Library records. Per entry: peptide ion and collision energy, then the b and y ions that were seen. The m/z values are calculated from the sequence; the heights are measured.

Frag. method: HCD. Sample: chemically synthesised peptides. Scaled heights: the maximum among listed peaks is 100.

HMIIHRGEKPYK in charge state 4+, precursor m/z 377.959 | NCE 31
147.113=52 <y1> / 204.118=47 <y3²⁺> / 263.483=5 <b6³⁺> / 269.107=100 <b2> / 310.176=51 <y2> /
316.671=3 <b5²⁺> / 325.504=8 <b8³⁺> / 338.854=8 <y8³⁺> / 361.198=4 <y6²⁺> / 368.203=39 <b9³⁺> /
376.549=4 <y9³⁺> / 382.191=70 <b3> / 394.721=7 <b6²⁺> / 400.554=15 <b10³⁺> / 407.229=60 <y3> /
414.244=3 <y10³⁺> / 423.232=6 <b7²⁺> / 439.248=8 <y7²⁺> / 454.908=9 <b11³⁺> / 457.924=5 <y11³⁺> /
487.753=27 <b8²⁺> / 495.275=15 <b4> / 507.778=54 <y8²⁺> / 535.324=4 <y4> / 551.801=28 <b9²⁺> /
564.320=41 <y9²⁺> / 600.327=5 <b10²⁺> / 620.862=12 <y10²⁺> / 632.334=3 <b5>

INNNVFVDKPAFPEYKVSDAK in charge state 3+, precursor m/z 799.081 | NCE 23
147.113=10 <y1> / 218.150=40 <y2> / 228.134=19 <b2> / 342.177=6 <b3> / 405.721=2 <y7²⁺> /
420.209=4 <y4> / 456.220=13 <b4> / 518.769=35 <y9²⁺> / 519.277=19 <y5> / 555.289=19 <b5> /
592.303=7 <y10²⁺> / 676.348=17 <y12²⁺> / 680.356=2 <b12²⁺> / 702.357=5 <b6> / 728.883=6 <b13²⁺> /
740.396=13 <y13²⁺> / 793.404=55 <b14²⁺> / 797.909=18 <y14²⁺> / 801.425=3 <b7> / 810.436=6 <y7> /
847.443=19 <y15²⁺> / 916.452=4 <b8> / 920.978=100 <y16²⁺> / 939.478=3 <y8> / 970.512=24 <y17²⁺> /
1027.533=19 <y18²⁺> / 1036.531=33 <y9> / 1084.555=29 <y19²⁺> / 1089.547=26 <b19²⁺> / 1141.576=12 <y20²⁺> /
1183.599=6 <y10> / 1351.689=17 <y12> / 1359.706=5 <b12>

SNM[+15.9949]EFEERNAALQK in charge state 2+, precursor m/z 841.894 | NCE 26
147.113=44 <y1> / 202.082=8 <b2> / 275.171=92 <y2> / 388.255=72 <y3> / 459.293=36 <y4> /
478.160=22 <b4> / 530.330=8 <y5> / 603.317=11 <y10²⁺> / 612.751=19 <b10²⁺> / 644.373=8 <y6> /
648.270=58 <b11²⁺> / 704.812=36 <b12²⁺> / 741.356=36 <y12²⁺> / 754.271=11 <b6> / 768.841=36 <b13²⁺> /
798.378=8 <y13²⁺> / 800.474=33 <y7> / 929.516=31 <y8> / 1058.559=36 <y9> / 1205.627=31 <y10> /
1224.495=28 <b10> / 1295.532=64 <b11> / 1334.670=8 <y11> / 1408.616=100 <b12> / 1536.675=31 <b13>

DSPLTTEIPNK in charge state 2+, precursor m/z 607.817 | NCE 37
147.113=5 <y1> / 203.066=3 <b2> / 261.156=12 <y2> / 300.119=3 <b3> / 358.208=100 <y3> /
413.203=1 <b4> / 471.293=12 <y4> / 506.787=3 <y9²⁺> / 600.335=3 <y5> / 701.383=9 <y6> /
802.430=23 <y7> / 915.515=7 <y8> / 1012.567=2 <y9>

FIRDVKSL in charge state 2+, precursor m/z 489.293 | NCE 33
132.102=37 <y1> / 219.134=64 <y2> / 347.229=9 <y3> / 380.229=16 <b6²⁺> / 417.261=7 <b3> /
423.745=75 <b7²⁺> / 446.297=5 <y4> / 532.288=72 <b4> / 631.356=46 <b5> / 717.425=12 <y6> /
759.451=100 <b6>

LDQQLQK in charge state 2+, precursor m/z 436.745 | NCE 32
147.113=30 <y1> / 229.118=22 <b2> / 275.171=31 <y2> / 357.177=9 <b3> / 388.255=26 <y3> /
485.235=22 <b4> / 516.314=12 <y4> / 644.373=31 <y5> / 759.400=100 <y6>